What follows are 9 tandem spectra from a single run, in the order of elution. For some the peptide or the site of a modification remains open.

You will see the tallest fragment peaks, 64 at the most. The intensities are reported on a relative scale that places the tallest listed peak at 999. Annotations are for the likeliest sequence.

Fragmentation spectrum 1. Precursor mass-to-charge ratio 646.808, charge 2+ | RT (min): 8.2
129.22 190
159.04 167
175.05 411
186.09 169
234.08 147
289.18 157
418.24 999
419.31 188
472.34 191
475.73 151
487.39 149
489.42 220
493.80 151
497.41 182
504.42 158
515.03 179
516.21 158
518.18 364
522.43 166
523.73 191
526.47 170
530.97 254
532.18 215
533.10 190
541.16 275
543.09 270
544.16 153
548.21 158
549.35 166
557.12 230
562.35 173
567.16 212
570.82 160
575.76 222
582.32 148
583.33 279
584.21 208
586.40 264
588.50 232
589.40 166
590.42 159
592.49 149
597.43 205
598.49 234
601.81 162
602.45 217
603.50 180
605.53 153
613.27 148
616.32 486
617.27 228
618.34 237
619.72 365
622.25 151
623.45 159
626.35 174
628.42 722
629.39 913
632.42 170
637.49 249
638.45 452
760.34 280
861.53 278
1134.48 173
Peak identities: 175.05 -> y1; 518.18 -> y4; 760.34 -> y6; 861.53 -> y7; 1134.48 -> y10; 618.34 -> y11++; 159.04 -> b2
Top hit: GTGSETNQETLR [almost certain]
Elemental formula: C50H85N17O23
Intensity explained: 12%
From protein: Neuritin-like protein (NRN1L, Q496H8)
Precursor neutral mass: 1291.601 Da

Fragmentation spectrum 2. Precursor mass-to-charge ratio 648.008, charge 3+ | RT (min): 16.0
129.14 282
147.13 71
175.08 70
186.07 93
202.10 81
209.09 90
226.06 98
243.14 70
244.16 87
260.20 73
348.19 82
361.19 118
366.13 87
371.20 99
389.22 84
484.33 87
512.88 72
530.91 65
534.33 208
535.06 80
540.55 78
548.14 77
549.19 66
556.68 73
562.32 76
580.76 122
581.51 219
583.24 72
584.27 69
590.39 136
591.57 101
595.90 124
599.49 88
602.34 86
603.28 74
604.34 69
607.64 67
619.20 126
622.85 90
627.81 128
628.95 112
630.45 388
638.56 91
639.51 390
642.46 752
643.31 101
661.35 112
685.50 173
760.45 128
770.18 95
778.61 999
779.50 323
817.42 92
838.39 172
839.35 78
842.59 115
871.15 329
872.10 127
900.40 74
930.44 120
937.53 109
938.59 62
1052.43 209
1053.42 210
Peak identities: 175.08 -> y1; 661.35 -> y5; 760.45 -> y6; 627.81 -> y10++; 685.50 -> y11++; 778.61 -> y12++; 842.59 -> y13++; 562.32 -> y13+++; 871.15 -> y14++; 202.10 -> b2; 484.33 -> y4-NH3
Top hit: SNGKWDRPQIVC[Carbamidomethyl]TKPR [almost certain]
Elemental formula: C83H136N28O24S
Intensity explained: 25%
From protein: Neurocan core protein (NCAN, O14594)
Precursor neutral mass: 1941.002 Da

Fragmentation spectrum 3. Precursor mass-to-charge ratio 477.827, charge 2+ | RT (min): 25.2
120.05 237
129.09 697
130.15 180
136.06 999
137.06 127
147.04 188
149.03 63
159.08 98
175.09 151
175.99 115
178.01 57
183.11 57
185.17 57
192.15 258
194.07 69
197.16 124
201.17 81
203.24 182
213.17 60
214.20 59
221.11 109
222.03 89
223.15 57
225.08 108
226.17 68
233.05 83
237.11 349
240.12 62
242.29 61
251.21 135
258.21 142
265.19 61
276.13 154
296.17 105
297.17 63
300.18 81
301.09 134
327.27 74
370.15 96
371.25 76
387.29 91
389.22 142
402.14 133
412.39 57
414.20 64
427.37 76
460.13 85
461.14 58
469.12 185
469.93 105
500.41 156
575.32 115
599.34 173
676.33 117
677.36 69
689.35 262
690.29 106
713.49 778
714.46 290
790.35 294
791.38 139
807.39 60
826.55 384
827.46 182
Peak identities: 175.09 -> y1; 387.29 -> y3; 500.41 -> y4; 599.34 -> y5; 300.18 -> y5++; 713.49 -> y6; 826.55 -> y7; 242.29 -> b2; 225.08 -> b2-NH3; 427.37 -> a4; 714.46 -> y6 13C; 827.46 -> y7 13C
Top hit: KINVIVLR [highly likely]
Elemental formula: C44H83N13O10
Intensity explained: 25%
From protein: Extracellular matrix protein 2 (ECM2, O94769)
Precursor neutral mass: 953.639 Da

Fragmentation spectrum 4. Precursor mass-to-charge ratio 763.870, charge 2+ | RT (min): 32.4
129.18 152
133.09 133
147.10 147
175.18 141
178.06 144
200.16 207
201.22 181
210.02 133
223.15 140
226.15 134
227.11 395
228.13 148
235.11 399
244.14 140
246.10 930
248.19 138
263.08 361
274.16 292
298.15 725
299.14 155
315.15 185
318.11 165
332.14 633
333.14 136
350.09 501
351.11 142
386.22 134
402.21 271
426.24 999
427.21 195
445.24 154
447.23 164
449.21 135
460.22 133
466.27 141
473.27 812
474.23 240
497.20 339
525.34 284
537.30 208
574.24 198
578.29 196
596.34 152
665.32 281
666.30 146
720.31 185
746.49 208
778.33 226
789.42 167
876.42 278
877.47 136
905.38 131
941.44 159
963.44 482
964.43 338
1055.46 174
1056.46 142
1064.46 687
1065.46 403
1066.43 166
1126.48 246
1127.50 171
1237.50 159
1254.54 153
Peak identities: 147.10 -> y1; 248.19 -> y2; 473.27 -> y5; 574.24 -> y6; 789.42 -> y8; 876.42 -> y9; 963.44 -> y10; 1064.46 -> y11; 263.08 -> b2; 350.09 -> b3; 332.14 -> b3-H2O; 445.24 -> b4-H2O; 720.31 -> b7-H2O; 235.11 -> a2; 351.11 -> b3 13C; 474.23 -> y5 13C; 877.47 -> y9 13C; 964.43 -> y10 13C; 1065.46 -> y11 13C
Top hit: DFSLTSSSQTPGATK [almost certain]
Elemental formula: C64H103N17O26
Intensity explained: 38%
From protein: Podocalyxin-like protein 2 (PODXL2, Q9NZ53)
Precursor neutral mass: 1525.725 Da

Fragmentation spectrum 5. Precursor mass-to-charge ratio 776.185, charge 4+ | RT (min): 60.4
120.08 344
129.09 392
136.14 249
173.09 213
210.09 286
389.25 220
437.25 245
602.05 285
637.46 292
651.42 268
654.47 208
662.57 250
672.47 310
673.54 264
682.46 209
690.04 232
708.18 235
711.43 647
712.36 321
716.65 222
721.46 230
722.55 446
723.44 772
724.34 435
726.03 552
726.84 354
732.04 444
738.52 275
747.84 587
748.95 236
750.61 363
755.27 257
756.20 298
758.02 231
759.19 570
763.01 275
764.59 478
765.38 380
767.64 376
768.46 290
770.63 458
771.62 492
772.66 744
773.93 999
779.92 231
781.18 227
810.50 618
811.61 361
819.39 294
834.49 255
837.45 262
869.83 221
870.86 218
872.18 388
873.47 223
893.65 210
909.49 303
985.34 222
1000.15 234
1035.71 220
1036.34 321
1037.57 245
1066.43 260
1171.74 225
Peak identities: 654.47 -> y6; 711.43 -> y7; 810.50 -> y8; 909.49 -> y9; 750.61 -> b7; 602.05 -> b11++; 651.42 -> b12++; 708.18 -> b13++; 732.04 -> b19+++; 637.46 -> y6-NH3; 210.09 -> b2-H2O; 763.01 -> b14-H2O++; 120.08 -> immonium F; 136.14 -> immonium Y; 712.36 -> y7 13C; 811.61 -> y8 13C
Top hit: QVRPIVGPFHAVLKLEMNYVVGGVVSHR [highly likely]
Elemental formula: C142H229N41O35S
Intensity explained: 25%
From protein: Fibulin-1 (FBLN1, P23142)
Precursor neutral mass: 3100.711 Da

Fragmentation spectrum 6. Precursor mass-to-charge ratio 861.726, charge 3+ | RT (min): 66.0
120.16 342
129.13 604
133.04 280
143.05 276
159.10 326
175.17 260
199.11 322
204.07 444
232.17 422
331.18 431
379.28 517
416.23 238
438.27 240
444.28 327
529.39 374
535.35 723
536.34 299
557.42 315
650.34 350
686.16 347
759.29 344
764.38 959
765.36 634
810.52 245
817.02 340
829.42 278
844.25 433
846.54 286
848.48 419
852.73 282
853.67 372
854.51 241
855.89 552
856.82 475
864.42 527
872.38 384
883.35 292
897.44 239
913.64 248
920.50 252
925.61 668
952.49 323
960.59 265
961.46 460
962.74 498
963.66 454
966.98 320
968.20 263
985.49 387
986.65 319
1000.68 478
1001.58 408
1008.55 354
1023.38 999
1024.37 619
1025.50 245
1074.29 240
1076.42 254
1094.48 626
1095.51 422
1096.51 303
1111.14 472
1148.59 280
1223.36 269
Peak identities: 175.17 -> y1; 232.17 -> y2; 379.28 -> y3; 535.35 -> y5; 650.34 -> y6; 764.38 -> y7; 1023.38 -> y9; 1094.48 -> y10; 331.18 -> b3; 444.28 -> b4; 557.42 -> b5; 872.38 -> b8; 985.49 -> b9; 1076.42 -> y10-H2O; 143.05 -> a2; 416.23 -> a4; 855.89 -> precursor-H2O+++; 120.16 -> immonium F; 536.34 -> y5 13C; 1024.37 -> y9 13C; 1095.51 -> y10 13C
Top hit: LGC[Carbamidomethyl]LLEEGLC[Carbamidomethyl]GASEAC[Carbamidomethyl]VNDGVFGR [almost certain]
Elemental formula: C106H171N31O38S3
Intensity explained: 39%
From protein: Receptor-type tyrosine-protein phosphatase N2 (PTPRN2, Q92932)
Precursor neutral mass: 2582.156 Da

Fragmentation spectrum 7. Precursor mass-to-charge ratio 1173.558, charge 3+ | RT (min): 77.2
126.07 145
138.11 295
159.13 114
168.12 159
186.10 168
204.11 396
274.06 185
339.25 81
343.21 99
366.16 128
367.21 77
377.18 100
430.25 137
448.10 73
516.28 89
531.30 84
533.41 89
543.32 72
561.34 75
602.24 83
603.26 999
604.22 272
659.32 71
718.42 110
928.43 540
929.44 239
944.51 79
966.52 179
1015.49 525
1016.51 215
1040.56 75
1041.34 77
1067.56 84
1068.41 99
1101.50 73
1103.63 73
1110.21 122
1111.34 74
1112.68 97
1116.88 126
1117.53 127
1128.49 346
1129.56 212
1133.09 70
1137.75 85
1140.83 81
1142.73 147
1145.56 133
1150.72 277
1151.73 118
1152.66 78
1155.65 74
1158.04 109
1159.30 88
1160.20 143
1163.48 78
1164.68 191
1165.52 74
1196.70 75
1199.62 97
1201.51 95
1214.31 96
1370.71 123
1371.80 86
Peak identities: 377.18 -> y3; 603.26 -> y5; 718.42 -> y6; 928.43 -> y8; 1015.49 -> y9; 1128.49 -> y10; 1199.62 -> y11; 1370.71 -> y13; 1150.72 -> y21++; 448.10 -> b4; 561.34 -> b5; 1103.63 -> b21++; 343.21 -> b3-H2O; 543.32 -> b5-H2O; 944.51 -> b9-H2O; 1201.51 -> b12-H2O; 159.13 -> immonium W; 604.22 -> y5 13C; 929.44 -> y8 13C; 1016.51 -> y9 13C; 1129.56 -> y10 13C; 1371.80 -> y13 13C
Top hit: LSC[Carbamidomethyl]SLPGSC[Carbamidomethyl]EAGPPLTFSWTGNALSPLDPETTR [highly likely]
Elemental formula: C152H236N40O52S2
Intensity explained: 49%
Precursor neutral mass: 3517.652 Da

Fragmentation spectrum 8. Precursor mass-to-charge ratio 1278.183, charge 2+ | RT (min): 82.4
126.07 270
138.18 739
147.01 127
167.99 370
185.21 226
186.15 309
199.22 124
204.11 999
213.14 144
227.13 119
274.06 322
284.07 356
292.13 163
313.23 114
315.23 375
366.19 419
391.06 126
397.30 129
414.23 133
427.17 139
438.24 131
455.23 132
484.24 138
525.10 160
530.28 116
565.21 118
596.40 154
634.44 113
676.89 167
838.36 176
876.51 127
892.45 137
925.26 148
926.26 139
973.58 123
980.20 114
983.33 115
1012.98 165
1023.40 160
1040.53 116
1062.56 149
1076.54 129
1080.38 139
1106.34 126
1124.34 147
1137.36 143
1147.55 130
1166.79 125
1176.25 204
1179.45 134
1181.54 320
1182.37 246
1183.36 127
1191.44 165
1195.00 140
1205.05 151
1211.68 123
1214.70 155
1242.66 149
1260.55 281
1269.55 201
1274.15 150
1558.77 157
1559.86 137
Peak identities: 147.01 -> y1; 634.44 -> y5; 892.45 -> y7; 1558.77 -> y13; 213.14 -> b2; 284.07 -> b3; 397.30 -> b4; 525.10 -> b5; 596.40 -> b6; 1076.54 -> b12-H2O; 185.21 -> a2; 1559.86 -> y13 13C
Top hit: VIALQAGGSAEPEEVVLEELQVFK [highly likely]
Elemental formula: C115H187N27O38
Intensity explained: 16%
From protein: Semaphorin-3G (SEMA3G, Q9NS98)
Precursor neutral mass: 2554.351 Da

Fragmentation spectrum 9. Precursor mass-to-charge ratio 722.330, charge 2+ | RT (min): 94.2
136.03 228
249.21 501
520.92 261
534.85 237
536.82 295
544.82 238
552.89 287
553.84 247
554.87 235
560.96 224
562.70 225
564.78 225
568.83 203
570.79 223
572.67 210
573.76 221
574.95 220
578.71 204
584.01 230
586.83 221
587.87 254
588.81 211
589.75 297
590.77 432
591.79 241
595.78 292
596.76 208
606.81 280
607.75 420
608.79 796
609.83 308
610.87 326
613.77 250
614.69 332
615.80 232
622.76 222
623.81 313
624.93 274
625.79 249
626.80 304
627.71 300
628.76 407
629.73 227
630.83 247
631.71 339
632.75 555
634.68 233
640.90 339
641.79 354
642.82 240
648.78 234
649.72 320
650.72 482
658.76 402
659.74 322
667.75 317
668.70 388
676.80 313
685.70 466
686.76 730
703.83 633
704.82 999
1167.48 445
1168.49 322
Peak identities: nothing assigned
Top hit: none found
Precursor neutral mass: 1442.645 Da

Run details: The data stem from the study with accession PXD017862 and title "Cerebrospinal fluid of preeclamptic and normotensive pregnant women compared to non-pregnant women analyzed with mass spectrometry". This sample is of Homo sapiens origin. The study asks whether pregnancy-related proteins in cerebrospinal fluid are associated with preeclampsia. CSF collected at spinal anesthesia from preeclamptic women, normotensive pregnant women and non-pregnant women was compared by label-free proteomics. The sample: material: cerebrospinal fluid; clinical group: preeclampsia. Digested with trypsin. MS used: Orbitrap Fusion Lumos. Expect fragment mass errors of up to 0.5 m/z.